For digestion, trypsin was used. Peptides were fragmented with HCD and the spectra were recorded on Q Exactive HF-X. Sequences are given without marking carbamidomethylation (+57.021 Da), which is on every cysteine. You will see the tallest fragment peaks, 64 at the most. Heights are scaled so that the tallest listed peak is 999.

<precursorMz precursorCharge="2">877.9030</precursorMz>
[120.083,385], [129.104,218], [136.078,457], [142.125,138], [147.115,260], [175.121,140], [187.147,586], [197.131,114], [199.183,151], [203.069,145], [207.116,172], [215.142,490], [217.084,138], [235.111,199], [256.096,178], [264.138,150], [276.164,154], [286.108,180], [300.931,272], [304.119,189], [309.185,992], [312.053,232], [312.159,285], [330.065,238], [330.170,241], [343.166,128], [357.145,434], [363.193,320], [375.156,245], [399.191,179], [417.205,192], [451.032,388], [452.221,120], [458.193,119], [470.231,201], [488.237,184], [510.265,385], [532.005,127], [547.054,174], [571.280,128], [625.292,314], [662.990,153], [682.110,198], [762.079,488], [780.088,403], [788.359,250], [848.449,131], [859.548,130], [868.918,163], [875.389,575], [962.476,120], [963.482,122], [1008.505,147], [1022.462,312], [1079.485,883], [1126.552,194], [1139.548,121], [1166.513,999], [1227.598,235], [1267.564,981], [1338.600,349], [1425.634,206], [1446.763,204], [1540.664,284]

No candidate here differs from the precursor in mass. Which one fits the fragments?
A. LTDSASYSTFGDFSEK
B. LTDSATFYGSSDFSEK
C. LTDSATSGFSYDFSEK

The answer is C. How many b and y ions does each candidate match? 12 for A, 13 for B and 17 for C.

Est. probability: 0.99
Assignments: 1166.51 y10, 1267.56 y11, 1079.49 y9, 187.15 a2, 875.39 y7, 215.14 b2, 136.08 Imm-Y, 120.08 Imm-F, 510.27 y4, 1338.60 y12, 363.19 y3, 625.29 y5, 1022.46 y8, 312.16 b3-18, 1540.66 y14, 147.12 y1, 788.36 y6, 375.16 int TDSA, 330.17 b3, 129.10 y1-18, 1425.63 y13, 470.23 b5-18, 235.11 int FS, 417.21 b4, 304.12 int TDS, 488.24 b5, 286.11 int TDS-18, 399.19 b4-18, 207.12 int FS-28, 203.07 int DS, 217.08 int TD, 571.28 b6-18, 197.13 b2-18